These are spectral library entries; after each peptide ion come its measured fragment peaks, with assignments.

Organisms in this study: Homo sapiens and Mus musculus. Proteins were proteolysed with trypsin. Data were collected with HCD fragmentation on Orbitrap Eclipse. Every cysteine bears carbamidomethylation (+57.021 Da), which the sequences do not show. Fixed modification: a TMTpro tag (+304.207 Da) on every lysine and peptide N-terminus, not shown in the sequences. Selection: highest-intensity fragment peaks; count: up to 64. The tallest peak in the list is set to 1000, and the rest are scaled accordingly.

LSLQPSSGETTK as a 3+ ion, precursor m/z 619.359
(505.3304,1000) [b2]
(746.4730,688) [b4]
(451.3198,489) [y1]
(633.3889,451)
(406.2619,411)
(552.3675,322) [y2]
(418.2981,305) [b1]
(487.3199,300) [b2-H2O]
(726.3523,281)
(653.4149,272) [y3]
(593.3038,259)
(175.1186,241)
(181.4781,231)
(305.2141,227) [whole tag]
(840.4385,203)
(270.1080,200)
(1010.5445,181)
(149.6067,177)
(213.0866,173)
(839.4359,165)
(635.4409,157)
(120.0804,156)
(692.3716,146)
(522.3566,138)
(149.6120,138)
(185.0917,129)
(600.4039,129) [b3-H2O]
(465.2447,126)
(718.4780,125) [a4]
(418.2042,104)
(590.4193,101) [a3]
(1222.6251,100)
(411.2458,98)
(1009.5413,96)
(531.2883,92)
(926.5115,87) [y6]
(149.6014,86)
(1018.4791,85)
(388.2516,83)
(233.1799,83)
(889.4374,83)
(477.3354,82) [a2]
(157.0968,82)
(390.3034,80) [a1]
(760.3940,76)
(254.1131,76)
(903.4914,76)
(482.2713,75)
(167.0811,75)
(230.1697,74)
(540.2885,66)
(149.6215,66)
(902.4897,66)
(1165.5482,65)
(187.0709,65)
(149.5920,64)
(209.0917,63)
(458.1876,62) [int(PSSGE)]
(605.3934,59)
(355.1971,59)
(388.2878,58)
(839.4819,57) [y5]
(362.2354,57)
(149.6169,53)
Certainty: high, 99%

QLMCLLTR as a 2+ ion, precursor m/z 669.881
(1177.6190,1000)
(181.4747,507)
(1183.6384,503)
(1182.6333,401)
(175.1188,395) [y1]
(451.3201,383)
(1181.6295,342)
(661.3838,316)
(120.0806,267)
(546.3575,253) [b2]
(837.4285,248) [b4]
(305.2145,232) [whole tag]
(433.2731,223) [b1]
(677.3959,189) [b3]
(578.3108,189)
(323.2250,182)
(1160.5928,170)
(906.4880,169) [y7]
(405.1625,167)
(136.0755,156)
(233.1801,148)
(230.1701,138)
(760.4524,137)
(548.3730,116)
(434.2567,114)
(181.4814,105)
(793.4061,99) [y6]
(950.5112,99) [b5]
(752.4265,94)
(350.2094,91)
(1166.6133,87)
(522.3577,82)
(274.1217,80)
(547.3412,80)
(418.2986,77)
(1106.5819,77)
(169.1333,76)
(404.2830,74)
(314.6905,73)
(806.4213,72)
(158.0922,72) [y1-NH3]
(539.3156,69)
(809.4351,68) [a4]
(259.1401,66) [y2-NH3]
(292.0783,66)
(388.2881,66)
(276.1666,65) [y2]
(463.2840,64)
(746.4203,63)
(1034.5499,63)
(468.2780,63)
(609.3890,63)
(518.2470,62)
(733.3665,61)
(1109.5925,60)
(314.1530,60)
(1206.6174,60)
(327.1187,60)
(502.3349,59) [y4]
(674.3806,58)
(215.1388,57)
(550.3871,57)
(380.7300,56)
(1164.6086,56)
Certainty: high, 99%

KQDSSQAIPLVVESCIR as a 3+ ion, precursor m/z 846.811
(1072.5808,1000) [y9]
(181.4787,381)
(641.8661,372) [b6²⁺]
(677.3840,286) [b7²⁺]
(535.2656,190) [y4]
(627.8688,182)
(490.8048,164) [b3²⁺]
(862.4442,161) [y7]
(211.1440,154) [int(IP)]
(763.3760,149) [y6]
(1558.8235,129) [y14]
(310.2124,114) [int(PLV)]
(577.8366,109) [b5²⁺]
(975.5266,104) [y8]
(181.4720,100)
(1256.7018,95) [y11]
(586.3505,94)
(733.9263,93) [b8²⁺]
(1185.6643,90) [y10]
(183.1491,90) [int(IP-CO)]
(175.1188,84) [y1]
(641.3658,77)
(1192.6265,76)
(663.3869,75)
(664.3081,67) [y5]
(1121.5874,60)
(632.8592,50) [b6-H2O²⁺]
(305.2140,46) [whole tag]
(819.4661,46)
(1054.5687,44) [y9-H2O]
(409.2814,43) [int(PLVV)]
(1471.7932,43) [y13]
(233.1801,42)
(1673.8499,41) [y15]
(1189.1447,41)
(1801.9166,37) [y16]
(576.3804,37)
(676.8819,36)
(1010.5549,35)
(288.2027,33) [y2]
(538.3229,33) [int(PLVVE)]
(518.2394,30) [y4-NH3]
(1305.7057,30)
(1164.6306,30)
(1353.7683,30) [b7]
(1384.7587,30) [y12]
(981.5750,29)
(563.8396,27)
(822.4780,27)
(534.3200,27) [b4²⁺]
(1055.5499,26) [y9-NH3]
(431.2069,26) [y3-NH3]
(246.1269,25)
(1277.7070,25)
(271.1765,25) [y2-NH3]
(668.3754,24) [b7-H2O²⁺]
(230.1700,23)
(490.3025,20)
(719.9295,20)
(568.8294,20) [b5-H2O²⁺]
(662.8855,20)
(248.0699,19) [int(SC)]
(1104.5753,18)
(704.4388,18)
Certainty: high, 99%

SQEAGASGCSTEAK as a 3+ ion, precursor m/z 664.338
(522.3572,1000) [y2]
(777.4059,779) [b5]
(649.3476,755) [b3]
(451.3199,711) [y1]
(848.4427,562) [b6]
(720.3846,479) [b4]
(389.2067,415)
(651.3997,368) [y3]
(520.3051,291) [b2]
(181.4768,260)
(752.4470,237) [y4]
(360.6959,223)
(325.1774,219)
(839.4785,209) [y5]
(992.4962,206) [b8]
(935.4747,195) [b7]
(820.4481,179) [a6]
(392.2465,171) [b1]
(305.2144,129) [whole tag]
(424.7253,116)
(633.3890,110) [y3-H2O]
(803.4578,94)
(171.0762,93)
(216.0977,91) [int(GAS)]
(974.4856,88) [b8-H2O]
(621.3524,84) [a3]
(692.3892,78) [a4]
(198.0870,78) [int(GAS-H2O)]
(230.1700,78)
(305.0912,77) [int(SGC)]
(162.0871,75)
(1152.5266,75) [b9]
(214.0821,67)
(759.3950,63) [b5-H2O]
(145.0605,62) [int(SG)]
(917.4639,59) [b7-H2O]
(502.2946,59) [b2-H2O]
(231.0973,55) [int(TE)]
(233.1800,55)
(468.2410,54)
(218.0591,53) [int(GC)]
(521.3544,52)
(300.1191,52)
(388.2878,50)
(380.2014,50)
(203.1024,49) [int(TE-CO)]
(1056.5317,49) [y7]
(1124.5316,46) [a9]
(776.4036,44)
(450.3168,44)
(907.4786,44) [a7]
(351.6906,43)
(487.7470,41)
(496.2600,39)
(999.5084,39) [y6]
(459.2357,38)
(232.1767,38)
(183.0762,37)
(251.6508,37)
(331.1069,37)
(313.0968,36)
(648.3467,35)
(593.3292,35)
(282.1082,34)
Certainty: high, 99%

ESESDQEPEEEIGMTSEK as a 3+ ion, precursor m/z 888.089
(1109.4897,1000) [b7]
(852.3894,529) [b5]
(227.1025,474) [int(EP)]
(356.1453,431) [int(EPE)]
(980.4479,404) [b6]
(451.3199,367) [y1]
(667.3943,326) [y3]
(485.1877,313) [int(EPEE)]
(956.5028,290) [y6]
(434.2570,287) [b1]
(650.3315,273) [b3]
(768.4415,262) [y4]
(199.1076,245) [int(EP-CO)]
(1081.4950,208) [a7]
(580.3625,191) [y2]
(737.3631,175) [b4]
(241.0818,154) [int(EE-H2O)]
(259.0923,154) [int(EE)]
(181.4776,142)
(305.2144,125) [whole tag]
(521.2889,100) [b2]
(952.4534,90) [a6]
(467.1772,86)
(338.1346,84) [int(EPE-H2O)]
(233.1801,83)
(230.1701,83)
(869.4153,80)
(899.4815,74) [y5]
(1091.4790,66) [b7-H2O]
(1092.4684,62) [b7-NH3]
(1614.8293,61)
(388.1350,56) [int(EEE)]
(834.3796,56) [b5-H2O]
(1069.5861,55) [y7]
(457.1930,53)
(622.3364,52) [a3]
(328.1502,48)
(719.3526,48) [b4-H2O]
(370.1246,47) [int(EEE-H2O)]
(938.4924,47) [y6-H2O]
(406.2620,46) [a1]
(562.3517,45) [y2-H2O]
(1063.4857,43)
(555.2493,43)
(209.0919,42) [int(EP-H2O)]
(1065.4984,41)
(1335.5842,40) [b9]
(632.3206,39) [b3-H2O]
(388.2880,39)
(316.6641,36)
(439.1823,36)
(488.2462,35)
(1108.4888,33)
(352.1138,33)
(503.2788,33) [b2-H2O]
(232.1767,32)
(244.0928,31) [int(DQ)]
(570.2769,31)
(709.3688,31) [a4]
(203.0661,29) [int(SD)]
(1613.8313,28)
(962.4378,27) [b6-H2O]
(750.4312,26) [y4-H2O]
(851.3904,26)
Certainty: high, 99%

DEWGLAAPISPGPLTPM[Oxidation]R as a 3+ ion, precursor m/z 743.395
(792.3848,1000) [b4]
(1117.6362,409) [y11-CH4SO]
(820.4677,385) [y8-CH4SO]
(905.4687,283) [b5]
(907.4986,245) [y9-CH4SO]
(976.5056,241) [b6]
(183.1492,238) [int(PI-CO)]
(420.2418,195) [b1]
(549.2843,162) [b2]
(1047.5427,146) [b7]
(884.4659,126) [y8]
(663.3272,119)
(723.4150,113) [y7-CH4SO]
(877.4750,110) [a5]
(735.3638,107) [b3]
(211.1442,98) [int(PI)]
(181.4782,94)
(298.1764,93) [int(PIS)]
(451.3203,90)
(666.3937,80) [y6-CH4SO]
(355.2092,77) [y3-CH4SO]
(971.4972,72) [y9]
(175.1190,66) [y1]
(1020.5817,57) [y10-CH4SO]
(646.3373,57)
(787.4128,55) [y7]
(707.3693,53) [a3]
(120.0808,52)
(419.2079,52) [y3]
(605.3218,49)
(305.2146,47) [whole tag]
(1181.6342,45) [y11]
(155.0816,43) [int(PG)]
(791.3828,42)
(520.2552,42) [y4]
(396.6963,42)
(371.2405,40)
(230.1704,40)
(453.2385,39)
(338.1829,38)
(201.1234,38) [int(IS)]
(1188.6736,36) [y12-CH4SO]
(448.2561,35)
(759.4207,34)
(456.2566,34) [y4-CH4SO]
(329.1936,33)
(321.2096,33)
(365.6998,33) [y6²⁺]
(413.2145,33)
(730.3922,32) [y6]
(338.1674,30)
(442.7370,30) [y8²⁺]
(774.3741,29) [b4-H2O]
(1073.6102,29)
(309.6568,28)
(776.4424,28)
(521.2892,28) [a2]
(280.1657,27) [int(PIS-H2O)]
(647.3690,27)
(337.2238,26)
(803.4425,26)
(136.0757,25)
(159.0917,25) [imm W]
(948.5107,23) [a6]
Certainty: high, 99%